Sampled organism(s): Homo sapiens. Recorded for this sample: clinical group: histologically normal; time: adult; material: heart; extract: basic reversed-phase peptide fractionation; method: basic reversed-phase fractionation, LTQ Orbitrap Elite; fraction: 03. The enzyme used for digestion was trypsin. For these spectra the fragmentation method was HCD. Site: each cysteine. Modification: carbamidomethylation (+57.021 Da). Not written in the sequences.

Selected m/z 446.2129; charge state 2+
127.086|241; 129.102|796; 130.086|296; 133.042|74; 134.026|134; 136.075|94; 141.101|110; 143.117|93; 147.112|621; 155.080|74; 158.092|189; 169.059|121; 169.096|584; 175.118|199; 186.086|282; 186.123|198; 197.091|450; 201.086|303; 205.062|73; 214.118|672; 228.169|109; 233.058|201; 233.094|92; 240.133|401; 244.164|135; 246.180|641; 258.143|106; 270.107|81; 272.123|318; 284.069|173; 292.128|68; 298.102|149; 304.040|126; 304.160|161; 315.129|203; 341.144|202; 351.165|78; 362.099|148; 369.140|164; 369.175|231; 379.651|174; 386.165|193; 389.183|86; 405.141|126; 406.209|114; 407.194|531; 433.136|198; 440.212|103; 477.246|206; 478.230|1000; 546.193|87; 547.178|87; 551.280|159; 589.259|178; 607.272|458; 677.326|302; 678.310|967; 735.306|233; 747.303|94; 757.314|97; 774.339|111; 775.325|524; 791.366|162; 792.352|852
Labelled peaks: 147.112 [y1] | 246.180 [y2] | 406.209 [y3] | 477.246 [y4] | 677.326 [y6] | 792.352 [y7] | 129.102 [y1-H2O] | 130.086 [y1-NH3] | 228.169 [y2-H2O] | 389.183 [y3-NH3] | 589.259 [y5-NH3] | 774.339 [y7-H2O] | 775.325 [y7-NH3] | 197.091 [b2-H2O] | 258.143 [a3] | 272.123 [int(AEA)] | 133.042 [immonium C(cam)]
Candidate: VN[+0.9840]AEACVK
Conf.: 0.75
Alternatives: VNAEACVK as its M+1 isotope (0.15)
The extra dalton could be deamidation or an isotope peak.
Species: Homo sapiens; Measured neutral mass: 890.411 Da